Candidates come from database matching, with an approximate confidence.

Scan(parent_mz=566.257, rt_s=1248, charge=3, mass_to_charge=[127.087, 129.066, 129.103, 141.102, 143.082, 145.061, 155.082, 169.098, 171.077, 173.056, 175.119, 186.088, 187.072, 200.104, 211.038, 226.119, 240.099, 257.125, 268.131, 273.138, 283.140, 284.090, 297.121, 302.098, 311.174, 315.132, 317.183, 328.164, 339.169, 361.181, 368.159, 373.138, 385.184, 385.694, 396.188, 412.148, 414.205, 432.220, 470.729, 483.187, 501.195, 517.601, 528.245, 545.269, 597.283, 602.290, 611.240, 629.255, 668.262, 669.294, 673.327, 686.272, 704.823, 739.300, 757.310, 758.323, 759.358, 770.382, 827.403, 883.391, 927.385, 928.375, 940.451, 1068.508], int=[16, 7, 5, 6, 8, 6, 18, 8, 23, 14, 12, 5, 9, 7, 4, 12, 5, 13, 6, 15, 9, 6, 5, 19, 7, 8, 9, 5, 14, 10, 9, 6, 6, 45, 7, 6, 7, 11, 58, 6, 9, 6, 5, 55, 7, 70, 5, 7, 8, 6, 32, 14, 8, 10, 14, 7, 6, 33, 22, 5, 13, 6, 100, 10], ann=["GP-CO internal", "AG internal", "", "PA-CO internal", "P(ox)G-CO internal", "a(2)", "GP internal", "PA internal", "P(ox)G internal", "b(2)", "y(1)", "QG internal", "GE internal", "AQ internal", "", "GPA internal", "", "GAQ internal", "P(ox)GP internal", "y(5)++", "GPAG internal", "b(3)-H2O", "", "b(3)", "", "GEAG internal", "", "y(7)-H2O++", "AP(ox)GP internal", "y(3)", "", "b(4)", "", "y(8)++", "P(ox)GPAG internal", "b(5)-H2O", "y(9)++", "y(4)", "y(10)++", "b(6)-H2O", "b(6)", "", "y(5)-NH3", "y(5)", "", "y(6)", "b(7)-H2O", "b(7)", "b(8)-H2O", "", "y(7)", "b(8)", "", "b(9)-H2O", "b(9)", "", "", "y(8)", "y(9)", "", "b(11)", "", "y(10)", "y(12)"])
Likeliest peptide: DGEAGAQGAP(ox)GPAGP(ox)AGER (confidence 90%)
Molecular formula: C67H105N23O29 | Monoisotopic mass: 1695.7449 Da | Share of listed intensity explained: 89% | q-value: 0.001 | From protein: Collagen alpha-1(I) chain (Col1a1, P11087)

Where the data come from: Source species: Mus musculus. The study asks how internal organs heal injuries, tracing preexisting extracellular matrix labeled with NHS-biotin (EZ-LINK) on the mesothelial surface of peritoneum, liver and cecum. Twenty-four hours after injury at a site distant from the label, labeled matrix from the original patch and from the wound was pulled down and analysed by proteomics to compare organ-specific matrix composition. Conditions of this sample: strain: C57BL/6J; genotype: wild type; material: peritoneum; site: original labeled patch; treatment: surface matrix labeling with NHS-biotin and distant injury; time: 24 hours post injury; extract: streptavidin pulldown of biotin-labeled matrix. Proteins were cut into peptides with trypsin. The fragmentation method was HCD, and the measurements were made on Q Exactive HF.